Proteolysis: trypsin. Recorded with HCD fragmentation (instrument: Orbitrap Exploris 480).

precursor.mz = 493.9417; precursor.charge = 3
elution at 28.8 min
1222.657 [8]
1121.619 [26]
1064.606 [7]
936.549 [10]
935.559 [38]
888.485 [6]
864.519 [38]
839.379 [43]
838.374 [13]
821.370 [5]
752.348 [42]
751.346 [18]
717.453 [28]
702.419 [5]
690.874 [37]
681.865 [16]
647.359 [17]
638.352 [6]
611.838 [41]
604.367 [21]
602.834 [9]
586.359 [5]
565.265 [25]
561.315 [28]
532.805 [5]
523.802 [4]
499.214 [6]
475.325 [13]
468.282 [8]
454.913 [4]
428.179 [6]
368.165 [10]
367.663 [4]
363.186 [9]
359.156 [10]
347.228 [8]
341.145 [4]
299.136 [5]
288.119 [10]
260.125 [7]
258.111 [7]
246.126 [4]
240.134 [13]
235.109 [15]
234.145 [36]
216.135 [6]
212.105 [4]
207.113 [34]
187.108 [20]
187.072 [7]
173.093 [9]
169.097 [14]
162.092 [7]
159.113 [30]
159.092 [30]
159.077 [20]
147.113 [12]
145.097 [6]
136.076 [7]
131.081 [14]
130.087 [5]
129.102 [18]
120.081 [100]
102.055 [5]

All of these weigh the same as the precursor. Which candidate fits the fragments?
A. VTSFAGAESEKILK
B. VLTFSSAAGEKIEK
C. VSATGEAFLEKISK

Option: C; peptide: VSATGEAFLEKISK.

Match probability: 99%
Peak annotations: 102.055 [immonium E], 120.081 [immonium F], 129.102 [y1-H2O], 130.087 [y1-NH3], 131.081 [int. SA-CO], 145.097 [int. AT-CO], 147.113 [y1], 159.077 [int. SA], 159.113 [a2], 169.097 [b2-H2O], 173.093 [int. AT], 187.072 [int. GE], 187.108 [b2], 216.135 [y2-H2O], 234.145 [y2], 240.134 [b3-H2O], 258.111 [int. GEA], 260.125 [int. SAT], 288.119 [int. TGE], 347.228 [y3], 359.156 [int. ATGE], 468.282 [y8²⁺], 475.325 [y4], 523.802 [y9-H2O²⁺], 532.805 [y9²⁺], 561.315 [y10²⁺], 586.359 [y5-H2O], 602.834 [y11-H2O²⁺], 604.367 [y5], 611.838 [y11²⁺], 638.352 [y12-H2O²⁺], 647.359 [y12²⁺], 681.865 [y13-H2O²⁺], 690.874 [y13²⁺], 717.453 [y6], 864.519 [y7], 935.559 [y8], 1064.606 [y9], 1121.619 [y10], 1222.657 [y11]
Probably co-isolated: FSWAMESK, charge 2, m/z 493.23; its peaks: 235.109 [b2], 363.186 [y3], 565.265 [y5], 751.346 [y6], 838.374 [y7]